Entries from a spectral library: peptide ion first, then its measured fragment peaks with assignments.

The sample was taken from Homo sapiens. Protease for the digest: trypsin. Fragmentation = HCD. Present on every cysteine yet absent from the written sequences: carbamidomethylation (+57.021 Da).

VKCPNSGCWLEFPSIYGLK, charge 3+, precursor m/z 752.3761
159.0921; 31 W immonium | 175.1193; 8 | 212.1036; 9 PN internal | 221.1293; 21 | 228.1714; 13 b2 | 243.1346; 7 b4++
249.1237; 33 | 317.2190; 12 y3 | 362.2093; 15 | 388.2034; 14 b3 | 389.2296; 24 y7++ | 448.2518; 7
462.7652; 7 y8++ | 480.2837; 24 y4 | 531.2403; 11 | 556.2720; 7 | 561.3387; 11 | 593.3712; 9 y5
603.3508; 6 | 680.3992; 19 y6 | 731.4453; 29 | 742.3550; 6 | 777.4517; 100 y7 | 903.3760; 14 b8
908.5007; 6 | 910.5052; 6 | 924.5215; 49 y8 | 927.5267; 45 | 1021.5899; 9 | 1022.6011; 10
1023.5895; 9 | 1035.5532; 12 y9-H2O | 1042.5535; 22 | 1053.5646; 50 y9 | 1089.4545; 13 b9 | 1090.4797; 7
1141.6207; 12 | 1166.6508; 16 y10 | 1230.7000; 9 | 1331.5845; 7 b11
Certainty: 99%

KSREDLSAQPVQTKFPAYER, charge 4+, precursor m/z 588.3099
101.0713; 31 Q immonium | 110.0716; 20 | 120.0808; 28 F immonium | 129.1022; 87 | 131.0814; 9 | 136.0755; 17 Y immonium
147.1126; 9 | 169.1333; 29 PV-CO internal | 175.1189; 43 y1 | 197.1280; 18 PV internal | 201.1225; 9 LS internal | 300.1422; 16 b5-NH3++
318.1612; 16 y5++ | 325.1864; 17 QPV internal | 359.2406; 10 | 427.7043; 9 | 444.2304; 15 b8++ | 452.7455; 15
467.2224; 10 y3 | 496.2993; 18 | 508.2639; 13 b9++ | 538.2609; 15 y4 | 561.2900; 12 y9-H2O++ | 616.3019; 15 b5
624.3578; 12 | 635.3130; 100 y5 | 640.2657; 44 | 668.3564; 18 y11++ | 695.3965; 9 | 753.3506; 18
782.3849; 65 y6 | 796.4286; 9 | 836.3909; 12 | 854.3984; 11 | 859.4623; 10 a8 | 887.4495; 17 b8
910.4791; 27 y7 | 1011.5247; 27 y8 | 1015.5098; 14 b9 | 1139.5836; 15 y9
Certainty: 99%

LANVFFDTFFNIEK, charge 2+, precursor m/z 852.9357
117.8880; 4 | 120.0808; 6 F immonium | 122.8820; 3 | 147.1125; 5 y1 | 152.2233; 4 | 157.1335; 9 a2
167.0699; 5 | 173.3211; 4 | 185.1276; 27 b2 | 186.0869; 11 AN internal | 186.1232; 28 NV-CO internal | 196.0027; 4
214.1176; 7 NV internal | 258.1446; 8 y2-H2O | 276.1545; 10 y2 | 280.1143; 5 | 284.0084; 9 | 285.1567; 8 ANV internal
299.1708; 92 b3 | 353.2206; 8 | 361.1833; 8 NVF internal | 370.2454; 43 a4 | 398.2368; 23 b4 | 426.9403; 6
454.9751; 7 | 496.9928; 8 | 500.2887; 7 | 503.2781; 20 y4 | 509.9951; 40 | 517.3027; 7
650.3499; 12 y5 | 797.4092; 9 y6 | 844.4219; 7 p-NH3++ | 898.4660; 9 y7 | 1013.4922; 21 y8 | 1160.5568; 60 y9
1307.6270; 100 y10 | 1320.4164; 8
Certainty: 99%